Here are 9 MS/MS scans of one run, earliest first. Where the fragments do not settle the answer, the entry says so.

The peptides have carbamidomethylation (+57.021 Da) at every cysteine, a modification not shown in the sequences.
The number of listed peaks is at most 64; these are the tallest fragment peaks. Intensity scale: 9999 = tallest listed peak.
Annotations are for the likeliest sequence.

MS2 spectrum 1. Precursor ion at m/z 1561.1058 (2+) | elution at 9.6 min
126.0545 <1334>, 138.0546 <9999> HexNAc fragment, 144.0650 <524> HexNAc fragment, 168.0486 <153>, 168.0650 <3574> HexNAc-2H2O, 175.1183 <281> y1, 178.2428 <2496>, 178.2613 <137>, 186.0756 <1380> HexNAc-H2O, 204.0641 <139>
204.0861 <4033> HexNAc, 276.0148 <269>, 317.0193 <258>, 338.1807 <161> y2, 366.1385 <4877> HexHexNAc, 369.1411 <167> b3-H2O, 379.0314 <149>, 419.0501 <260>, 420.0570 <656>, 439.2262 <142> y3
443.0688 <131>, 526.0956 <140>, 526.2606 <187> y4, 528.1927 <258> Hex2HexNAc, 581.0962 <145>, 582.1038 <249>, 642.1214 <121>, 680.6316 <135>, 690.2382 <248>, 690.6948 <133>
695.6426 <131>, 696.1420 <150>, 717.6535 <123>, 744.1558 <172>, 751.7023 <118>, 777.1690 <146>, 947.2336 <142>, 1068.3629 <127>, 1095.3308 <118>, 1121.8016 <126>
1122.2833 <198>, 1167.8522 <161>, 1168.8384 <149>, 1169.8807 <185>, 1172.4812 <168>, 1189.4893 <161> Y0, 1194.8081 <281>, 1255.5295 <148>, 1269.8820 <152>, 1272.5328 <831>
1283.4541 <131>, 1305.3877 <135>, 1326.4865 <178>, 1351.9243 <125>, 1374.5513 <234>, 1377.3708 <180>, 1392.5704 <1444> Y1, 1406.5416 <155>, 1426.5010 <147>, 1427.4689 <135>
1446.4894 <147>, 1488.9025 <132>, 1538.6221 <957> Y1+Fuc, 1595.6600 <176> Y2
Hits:
#1 EEQYNSTYR plus an N-glycan near 1931 Da; its composition is open, taking the precursor as the M+1 isotope peak (confidence 90%)

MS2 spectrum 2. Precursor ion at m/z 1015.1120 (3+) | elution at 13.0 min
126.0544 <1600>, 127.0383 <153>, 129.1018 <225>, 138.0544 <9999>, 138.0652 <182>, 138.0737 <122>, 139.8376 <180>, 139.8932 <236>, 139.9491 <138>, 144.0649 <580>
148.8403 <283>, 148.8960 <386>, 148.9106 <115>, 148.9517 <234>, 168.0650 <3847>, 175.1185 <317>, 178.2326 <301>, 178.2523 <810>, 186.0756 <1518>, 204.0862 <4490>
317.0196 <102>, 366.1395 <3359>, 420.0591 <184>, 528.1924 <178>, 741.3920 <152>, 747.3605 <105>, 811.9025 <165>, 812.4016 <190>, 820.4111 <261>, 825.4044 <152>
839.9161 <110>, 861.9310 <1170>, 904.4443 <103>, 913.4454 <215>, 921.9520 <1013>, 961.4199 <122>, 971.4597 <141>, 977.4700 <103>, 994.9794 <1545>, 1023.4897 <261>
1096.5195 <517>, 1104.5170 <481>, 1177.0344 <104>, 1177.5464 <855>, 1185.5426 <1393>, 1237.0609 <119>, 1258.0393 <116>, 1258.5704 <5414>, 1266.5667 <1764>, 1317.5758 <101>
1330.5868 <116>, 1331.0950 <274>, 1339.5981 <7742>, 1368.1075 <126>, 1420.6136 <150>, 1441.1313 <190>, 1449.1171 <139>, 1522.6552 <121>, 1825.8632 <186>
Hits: unknown

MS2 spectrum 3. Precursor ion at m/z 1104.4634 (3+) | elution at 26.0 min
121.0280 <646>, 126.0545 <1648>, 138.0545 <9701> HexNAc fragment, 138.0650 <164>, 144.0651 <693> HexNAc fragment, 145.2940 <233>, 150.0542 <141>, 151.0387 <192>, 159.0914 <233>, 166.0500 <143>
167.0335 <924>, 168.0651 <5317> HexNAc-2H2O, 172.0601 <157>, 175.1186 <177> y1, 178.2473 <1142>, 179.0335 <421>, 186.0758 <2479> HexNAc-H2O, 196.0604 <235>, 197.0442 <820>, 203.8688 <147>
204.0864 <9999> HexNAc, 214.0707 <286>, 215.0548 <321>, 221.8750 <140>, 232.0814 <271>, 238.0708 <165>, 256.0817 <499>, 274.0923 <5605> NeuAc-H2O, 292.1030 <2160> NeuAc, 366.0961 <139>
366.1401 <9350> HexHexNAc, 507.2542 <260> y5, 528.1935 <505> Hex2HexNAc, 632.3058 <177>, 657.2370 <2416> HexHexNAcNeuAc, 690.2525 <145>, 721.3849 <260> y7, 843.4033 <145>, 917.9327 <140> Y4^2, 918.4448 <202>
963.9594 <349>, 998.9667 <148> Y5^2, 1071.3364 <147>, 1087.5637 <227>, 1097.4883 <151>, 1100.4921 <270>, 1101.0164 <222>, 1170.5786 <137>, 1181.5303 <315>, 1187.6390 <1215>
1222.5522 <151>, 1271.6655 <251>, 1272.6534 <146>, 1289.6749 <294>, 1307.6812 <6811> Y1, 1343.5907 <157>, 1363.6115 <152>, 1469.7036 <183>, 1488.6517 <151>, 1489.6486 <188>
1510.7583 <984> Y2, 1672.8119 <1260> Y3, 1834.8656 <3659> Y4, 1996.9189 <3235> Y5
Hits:
#1 GLN(+2204.77)VTLSSTGR via the M+2 peak (confidence 90%)

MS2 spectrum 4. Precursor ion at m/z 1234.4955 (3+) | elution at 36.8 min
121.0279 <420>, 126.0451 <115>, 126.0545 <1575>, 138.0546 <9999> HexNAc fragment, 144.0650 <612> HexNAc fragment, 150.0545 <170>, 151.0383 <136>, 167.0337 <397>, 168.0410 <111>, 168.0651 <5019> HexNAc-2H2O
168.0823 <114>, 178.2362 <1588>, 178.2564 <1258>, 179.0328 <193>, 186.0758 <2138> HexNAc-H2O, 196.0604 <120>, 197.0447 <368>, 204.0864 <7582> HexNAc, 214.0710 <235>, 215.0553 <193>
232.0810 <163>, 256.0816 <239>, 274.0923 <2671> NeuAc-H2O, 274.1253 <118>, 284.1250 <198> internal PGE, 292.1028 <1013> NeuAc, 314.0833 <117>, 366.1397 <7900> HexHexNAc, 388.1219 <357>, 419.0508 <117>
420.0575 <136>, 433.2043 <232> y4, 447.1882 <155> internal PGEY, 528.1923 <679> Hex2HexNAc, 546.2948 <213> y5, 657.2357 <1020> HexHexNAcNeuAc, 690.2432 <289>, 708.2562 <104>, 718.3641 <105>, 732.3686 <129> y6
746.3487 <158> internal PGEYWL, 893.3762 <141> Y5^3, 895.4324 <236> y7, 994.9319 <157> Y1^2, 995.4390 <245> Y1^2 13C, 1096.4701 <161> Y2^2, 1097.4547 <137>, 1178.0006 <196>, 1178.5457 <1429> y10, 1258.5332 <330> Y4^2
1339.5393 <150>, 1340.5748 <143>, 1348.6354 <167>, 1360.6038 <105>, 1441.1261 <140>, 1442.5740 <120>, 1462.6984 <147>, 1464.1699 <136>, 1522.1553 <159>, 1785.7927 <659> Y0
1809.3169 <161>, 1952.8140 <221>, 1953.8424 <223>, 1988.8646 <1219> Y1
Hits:
#1 N(+1913.68)YCGLPGEYWLGNDK via the M+2 peak (confidence 90%)

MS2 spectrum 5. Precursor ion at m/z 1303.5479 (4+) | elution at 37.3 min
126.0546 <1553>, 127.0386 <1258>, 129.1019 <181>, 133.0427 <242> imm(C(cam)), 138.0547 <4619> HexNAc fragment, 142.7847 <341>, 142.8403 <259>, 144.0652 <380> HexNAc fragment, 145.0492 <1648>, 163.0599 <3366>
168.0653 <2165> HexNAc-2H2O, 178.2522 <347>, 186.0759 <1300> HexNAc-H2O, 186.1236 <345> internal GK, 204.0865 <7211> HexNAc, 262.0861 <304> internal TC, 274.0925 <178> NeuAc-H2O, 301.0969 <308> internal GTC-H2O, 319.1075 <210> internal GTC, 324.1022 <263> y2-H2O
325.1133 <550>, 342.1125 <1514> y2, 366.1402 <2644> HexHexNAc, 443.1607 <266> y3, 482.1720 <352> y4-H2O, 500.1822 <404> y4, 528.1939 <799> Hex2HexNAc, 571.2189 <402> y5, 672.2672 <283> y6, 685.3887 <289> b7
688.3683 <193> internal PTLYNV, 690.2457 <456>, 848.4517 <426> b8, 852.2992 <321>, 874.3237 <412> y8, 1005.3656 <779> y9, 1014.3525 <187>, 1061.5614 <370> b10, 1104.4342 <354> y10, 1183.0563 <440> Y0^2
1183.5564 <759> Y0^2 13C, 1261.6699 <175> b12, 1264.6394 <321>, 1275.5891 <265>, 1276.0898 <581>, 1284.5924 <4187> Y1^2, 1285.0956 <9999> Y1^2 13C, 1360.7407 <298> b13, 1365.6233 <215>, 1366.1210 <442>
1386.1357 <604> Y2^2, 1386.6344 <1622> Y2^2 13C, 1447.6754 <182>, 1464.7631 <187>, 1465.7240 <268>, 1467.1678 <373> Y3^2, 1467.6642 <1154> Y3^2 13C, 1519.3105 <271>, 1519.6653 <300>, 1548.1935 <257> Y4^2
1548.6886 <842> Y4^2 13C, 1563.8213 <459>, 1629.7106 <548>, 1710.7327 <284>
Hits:
#1 STGKPTLYNVSLVMSDTAGTCY with an N-glycan of about 2846 Da, composition not settled (confidence 90%)

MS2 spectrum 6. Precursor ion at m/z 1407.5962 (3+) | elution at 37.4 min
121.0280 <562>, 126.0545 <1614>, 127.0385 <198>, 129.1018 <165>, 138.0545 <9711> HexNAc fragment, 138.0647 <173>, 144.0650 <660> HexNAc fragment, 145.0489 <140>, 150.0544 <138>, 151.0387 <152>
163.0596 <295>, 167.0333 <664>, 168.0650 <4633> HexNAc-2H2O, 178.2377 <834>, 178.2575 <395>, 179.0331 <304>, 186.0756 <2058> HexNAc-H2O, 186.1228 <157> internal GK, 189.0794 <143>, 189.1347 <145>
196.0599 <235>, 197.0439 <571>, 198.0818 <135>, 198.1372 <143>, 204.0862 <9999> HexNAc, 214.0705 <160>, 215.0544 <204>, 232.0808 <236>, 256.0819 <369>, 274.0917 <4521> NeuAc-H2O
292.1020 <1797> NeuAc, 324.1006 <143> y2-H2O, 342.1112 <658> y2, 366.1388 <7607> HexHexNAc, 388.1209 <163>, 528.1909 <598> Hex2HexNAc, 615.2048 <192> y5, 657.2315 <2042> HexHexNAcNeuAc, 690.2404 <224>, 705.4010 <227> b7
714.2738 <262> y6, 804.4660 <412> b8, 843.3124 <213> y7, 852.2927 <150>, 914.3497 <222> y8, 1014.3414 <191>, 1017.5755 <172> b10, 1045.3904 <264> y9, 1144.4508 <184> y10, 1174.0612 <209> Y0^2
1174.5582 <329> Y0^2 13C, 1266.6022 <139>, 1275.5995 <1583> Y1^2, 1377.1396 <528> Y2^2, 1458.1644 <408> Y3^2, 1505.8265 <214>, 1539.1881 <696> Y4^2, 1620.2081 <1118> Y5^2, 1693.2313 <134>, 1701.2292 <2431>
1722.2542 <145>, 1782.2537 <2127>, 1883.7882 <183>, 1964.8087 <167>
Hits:
#1 LAGKPTHVN(+1872.65)VSVVMAEVDGTCY via the M+1 peak (confidence 90%)

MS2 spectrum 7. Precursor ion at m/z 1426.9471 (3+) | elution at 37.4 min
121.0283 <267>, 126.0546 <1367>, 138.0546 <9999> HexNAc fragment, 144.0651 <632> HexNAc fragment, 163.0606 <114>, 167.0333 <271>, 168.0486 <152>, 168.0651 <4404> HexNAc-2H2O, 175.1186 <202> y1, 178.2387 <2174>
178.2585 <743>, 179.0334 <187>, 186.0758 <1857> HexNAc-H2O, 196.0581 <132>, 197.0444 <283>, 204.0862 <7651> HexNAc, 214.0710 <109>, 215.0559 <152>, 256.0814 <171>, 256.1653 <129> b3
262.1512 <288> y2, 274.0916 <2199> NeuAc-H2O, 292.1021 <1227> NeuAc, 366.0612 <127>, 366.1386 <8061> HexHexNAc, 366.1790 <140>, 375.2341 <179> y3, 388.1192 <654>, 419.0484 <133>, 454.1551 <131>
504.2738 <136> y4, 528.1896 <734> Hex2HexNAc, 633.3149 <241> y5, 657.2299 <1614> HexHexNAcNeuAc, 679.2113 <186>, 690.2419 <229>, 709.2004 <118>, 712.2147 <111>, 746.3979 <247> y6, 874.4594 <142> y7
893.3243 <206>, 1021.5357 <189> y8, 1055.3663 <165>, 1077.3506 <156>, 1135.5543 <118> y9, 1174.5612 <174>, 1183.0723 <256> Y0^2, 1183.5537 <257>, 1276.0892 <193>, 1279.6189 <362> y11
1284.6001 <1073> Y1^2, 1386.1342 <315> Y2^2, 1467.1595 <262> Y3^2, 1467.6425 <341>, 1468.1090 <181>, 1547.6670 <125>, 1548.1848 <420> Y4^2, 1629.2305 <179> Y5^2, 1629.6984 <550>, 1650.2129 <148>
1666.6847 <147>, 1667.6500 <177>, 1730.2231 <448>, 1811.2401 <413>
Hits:
#1 AALAAFNAQNN(+1913.68)GSNFQLEEISR (confidence 90%)

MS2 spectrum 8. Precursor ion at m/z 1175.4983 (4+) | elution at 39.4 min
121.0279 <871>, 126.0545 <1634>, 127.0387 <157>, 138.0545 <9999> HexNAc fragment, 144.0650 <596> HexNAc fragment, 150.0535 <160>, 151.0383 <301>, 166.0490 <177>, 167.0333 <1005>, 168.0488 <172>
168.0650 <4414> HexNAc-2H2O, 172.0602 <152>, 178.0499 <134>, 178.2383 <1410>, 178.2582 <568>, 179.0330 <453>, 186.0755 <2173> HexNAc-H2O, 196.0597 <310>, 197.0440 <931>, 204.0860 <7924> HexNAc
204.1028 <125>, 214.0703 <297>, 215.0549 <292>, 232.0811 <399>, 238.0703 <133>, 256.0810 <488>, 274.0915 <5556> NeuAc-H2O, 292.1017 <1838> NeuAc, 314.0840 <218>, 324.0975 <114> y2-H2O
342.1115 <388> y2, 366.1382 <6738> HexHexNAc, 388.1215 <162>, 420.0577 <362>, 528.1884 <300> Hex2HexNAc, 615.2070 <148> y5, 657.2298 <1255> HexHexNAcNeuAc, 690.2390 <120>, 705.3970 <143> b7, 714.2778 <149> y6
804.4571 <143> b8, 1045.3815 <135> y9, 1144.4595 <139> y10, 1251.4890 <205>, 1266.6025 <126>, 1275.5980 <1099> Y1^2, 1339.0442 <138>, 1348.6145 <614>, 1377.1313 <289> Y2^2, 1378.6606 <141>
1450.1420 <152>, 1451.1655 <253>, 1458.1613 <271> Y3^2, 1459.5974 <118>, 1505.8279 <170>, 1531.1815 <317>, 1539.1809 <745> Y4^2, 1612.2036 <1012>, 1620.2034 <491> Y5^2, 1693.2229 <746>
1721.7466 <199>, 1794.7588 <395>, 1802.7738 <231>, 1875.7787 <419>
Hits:
#1 LAGKPTHVNVSVVMAEVDGTCY with an N-glycan of about 2352 Da, composition not settled (confidence 90%)

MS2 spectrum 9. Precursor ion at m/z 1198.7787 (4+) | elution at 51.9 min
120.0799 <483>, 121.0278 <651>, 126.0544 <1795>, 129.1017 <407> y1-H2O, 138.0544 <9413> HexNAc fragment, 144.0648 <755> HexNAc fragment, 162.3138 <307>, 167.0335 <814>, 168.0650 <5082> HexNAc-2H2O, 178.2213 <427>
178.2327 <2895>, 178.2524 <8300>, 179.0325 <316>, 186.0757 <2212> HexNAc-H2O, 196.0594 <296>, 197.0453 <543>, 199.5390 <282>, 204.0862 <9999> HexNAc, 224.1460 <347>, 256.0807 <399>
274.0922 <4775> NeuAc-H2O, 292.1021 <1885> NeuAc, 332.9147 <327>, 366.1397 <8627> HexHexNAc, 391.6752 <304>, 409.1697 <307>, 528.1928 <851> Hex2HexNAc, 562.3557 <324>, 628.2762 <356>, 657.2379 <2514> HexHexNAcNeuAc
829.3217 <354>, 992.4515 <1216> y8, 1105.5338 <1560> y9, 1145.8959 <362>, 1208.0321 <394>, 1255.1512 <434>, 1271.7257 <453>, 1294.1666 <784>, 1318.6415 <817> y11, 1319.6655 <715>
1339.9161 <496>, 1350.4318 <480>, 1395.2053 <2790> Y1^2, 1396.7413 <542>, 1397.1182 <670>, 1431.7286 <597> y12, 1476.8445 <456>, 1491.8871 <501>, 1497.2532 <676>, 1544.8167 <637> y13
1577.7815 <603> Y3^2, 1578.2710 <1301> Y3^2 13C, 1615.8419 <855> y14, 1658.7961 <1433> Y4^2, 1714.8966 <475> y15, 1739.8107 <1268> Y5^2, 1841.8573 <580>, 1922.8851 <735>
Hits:
#1 GTGN(+2204.77)DTVLNVALLNVISNQECNIK via the M+1 peak (confidence 90%)

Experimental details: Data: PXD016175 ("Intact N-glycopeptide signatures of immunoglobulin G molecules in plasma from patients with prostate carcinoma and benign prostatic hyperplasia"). The sample analysed here came from Homo sapiens. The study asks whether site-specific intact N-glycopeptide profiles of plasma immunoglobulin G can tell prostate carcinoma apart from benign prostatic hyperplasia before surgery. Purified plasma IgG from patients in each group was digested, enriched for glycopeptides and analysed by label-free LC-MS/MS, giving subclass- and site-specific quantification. Sample details: material: blood plasma, purified IgG; clinical group: prostate carcinoma; extract: HILIC N-glycopeptide enrichment. Protease: trypsin. Precursors were fragmented using HCD; instrument: Orbitrap Fusion Lumos.